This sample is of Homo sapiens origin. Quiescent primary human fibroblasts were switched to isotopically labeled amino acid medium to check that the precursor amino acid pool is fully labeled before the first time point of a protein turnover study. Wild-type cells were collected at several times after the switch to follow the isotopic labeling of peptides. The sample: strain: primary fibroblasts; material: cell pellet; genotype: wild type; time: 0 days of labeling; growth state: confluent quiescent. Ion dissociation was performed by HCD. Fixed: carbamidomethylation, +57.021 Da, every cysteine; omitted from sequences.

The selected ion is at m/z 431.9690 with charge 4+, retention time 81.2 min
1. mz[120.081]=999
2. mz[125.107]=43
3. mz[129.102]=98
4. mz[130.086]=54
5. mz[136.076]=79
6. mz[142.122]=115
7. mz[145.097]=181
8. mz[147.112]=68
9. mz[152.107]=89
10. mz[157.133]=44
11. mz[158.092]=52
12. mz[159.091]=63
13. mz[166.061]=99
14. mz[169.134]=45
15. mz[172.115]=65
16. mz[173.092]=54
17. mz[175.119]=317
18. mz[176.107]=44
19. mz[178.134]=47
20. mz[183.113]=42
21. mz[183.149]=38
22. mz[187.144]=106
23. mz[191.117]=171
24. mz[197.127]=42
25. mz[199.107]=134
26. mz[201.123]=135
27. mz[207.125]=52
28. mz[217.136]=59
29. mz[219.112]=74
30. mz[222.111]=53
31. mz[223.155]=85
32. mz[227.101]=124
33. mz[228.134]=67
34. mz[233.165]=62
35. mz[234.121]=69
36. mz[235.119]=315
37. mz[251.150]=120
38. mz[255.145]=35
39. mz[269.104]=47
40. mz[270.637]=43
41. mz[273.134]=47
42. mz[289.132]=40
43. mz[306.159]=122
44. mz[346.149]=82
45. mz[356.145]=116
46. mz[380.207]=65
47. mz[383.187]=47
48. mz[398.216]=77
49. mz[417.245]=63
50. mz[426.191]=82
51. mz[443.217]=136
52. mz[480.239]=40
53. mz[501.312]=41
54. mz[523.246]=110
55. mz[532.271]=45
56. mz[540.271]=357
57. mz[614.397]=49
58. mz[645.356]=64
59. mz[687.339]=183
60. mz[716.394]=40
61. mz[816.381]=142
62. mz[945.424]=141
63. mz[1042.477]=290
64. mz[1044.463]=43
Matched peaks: 175.119 = y1 | 306.159 = y2 | 443.217 = y3 | 222.111 = y3++ | 540.271 = y4 | 270.637 = y4++ | 687.339 = y5 | 816.381 = y6 | 945.424 = y7 | 1042.477 = y8 | 158.092 = y1-NH3 | 289.132 = y2-NH3 | 426.191 = y3-NH3 | 523.246 = y4-NH3 | 197.127 = b2-H2O | 187.144 = a2 | 145.097 = internal TA-CO | 173.092 = internal TA | 191.117 = internal AF-CO | 199.107 = internal PE-CO | 207.125 = internal HP-CO | 219.112 = internal AF | 223.155 = internal LH-CO | 227.101 = internal PE | 235.119 = internal HP | 251.150 = internal LH | 269.104 = internal HM | 356.145 = internal PEE | 398.216 = internal FLH | 120.081 = immonium F
Sequence: LTAFLHPEEFPHMR (prob. 99%)
Modified residues: none
Elemental formula: C80H117N21O20S
Monoisotopic mass: 1723.8504 Da
Mass error: -2.1 ppm
Share of listed intensity explained: 70%
Source protein: Reticulocalbin-3 (RCN3, Q96D15)
Location: 188-201
Residues the ladder does not order: L1-H6